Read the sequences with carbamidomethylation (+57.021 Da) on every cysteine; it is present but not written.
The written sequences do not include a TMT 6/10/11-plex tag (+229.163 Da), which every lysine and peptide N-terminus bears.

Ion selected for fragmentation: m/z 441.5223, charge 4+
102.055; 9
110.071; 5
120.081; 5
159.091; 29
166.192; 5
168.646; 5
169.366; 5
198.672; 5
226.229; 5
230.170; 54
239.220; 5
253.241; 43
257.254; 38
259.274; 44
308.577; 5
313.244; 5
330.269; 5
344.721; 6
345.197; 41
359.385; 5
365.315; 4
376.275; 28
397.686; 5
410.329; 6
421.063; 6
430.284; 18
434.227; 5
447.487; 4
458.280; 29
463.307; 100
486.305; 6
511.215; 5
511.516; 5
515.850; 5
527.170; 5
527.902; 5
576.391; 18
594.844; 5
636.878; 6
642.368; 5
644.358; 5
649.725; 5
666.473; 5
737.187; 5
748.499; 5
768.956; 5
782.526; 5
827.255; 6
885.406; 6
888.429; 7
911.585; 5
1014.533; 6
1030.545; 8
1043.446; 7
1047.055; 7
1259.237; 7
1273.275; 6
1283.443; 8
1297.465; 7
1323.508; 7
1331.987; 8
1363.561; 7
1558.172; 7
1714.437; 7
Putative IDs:
1) DIWKGEISK [99%]
PTMs: only the fixed ones
Chemical formula: C73[13C]12H138N15[15N]3O21
Theoretical neutral mass: 1762.0598 Da
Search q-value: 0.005
Protein match: Uncharacterized protein (MGAL_10B077567, A0A8B6HIW0)
Residues: 282-290
Species: Mytilus galloprovincialis
Interpreted peaks:
102.055; 9 = Imm-E
110.071; 5 = ?
120.081; 5 = ?
159.091; 29 = Imm-W
166.192; 5 = ?
168.646; 5 = ?
169.366; 5 = ?
198.672; 5 = ?
226.229; 5 = ?
230.170; 54 = whole tag
239.220; 5 = ?
253.241; 43 = ?
257.254; 38 = ?
259.274; 44 = ?
308.577; 5 = ?
313.244; 5 = ?
330.269; 5 = ?
344.721; 6 = ?
345.197; 41 = b1
359.385; 5 = ?
365.315; 4 = ?
376.275; 28 = y1
397.686; 5 = ?
410.329; 6 = ?
421.063; 6 = ?
430.284; 18 = a2
434.227; 5 = ?
447.487; 4 = ?
458.280; 29 = b2
463.307; 100 = y2
486.305; 6 = ?
511.215; 5 = ?
511.516; 5 = ?
515.850; 5 = ?
527.170; 5 = ?
527.902; 5 = ?
576.391; 18 = y3
594.844; 5 = ?
636.878; 6 = ?
642.368; 5 = b7-NH3 2+
644.358; 5 = b3
649.725; 5 = ?
666.473; 5 = ?
737.187; 5 = ?
748.499; 5 = ?
768.956; 5 = ?
782.526; 5 = ?
827.255; 6 = ?
885.406; 6 = ?
888.429; 7 = ?
911.585; 5 = ?
1014.533; 6 = ?
1030.545; 8 = ?
1043.446; 7 = ?
1047.055; 7 = ?
1259.237; 7 = ?
1273.275; 6 = ?
1283.443; 8 = ?
1297.465; 7 = ?
1323.508; 7 = ?
1331.987; 8 = ?
1363.561; 7 = ?
1558.172; 7 = ?
1714.437; 7 = ?

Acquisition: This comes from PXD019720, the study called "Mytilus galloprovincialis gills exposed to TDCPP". The sample derives from Mytilus galloprovincialis. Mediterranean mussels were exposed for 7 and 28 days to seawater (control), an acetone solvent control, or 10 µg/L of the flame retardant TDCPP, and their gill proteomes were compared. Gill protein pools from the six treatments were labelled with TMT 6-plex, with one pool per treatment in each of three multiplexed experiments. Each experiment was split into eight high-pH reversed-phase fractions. Sample conditions: run type: fraction series; material: gills; mixed conditions: control, solvent control (acetone) and TDCPP 10 µg/L at 7 and 28 days; extract: high pH reversed-phase peptide fraction; fraction: fraction 6. Protease used: trypsin. The instrument was LTQ Orbitrap Elite.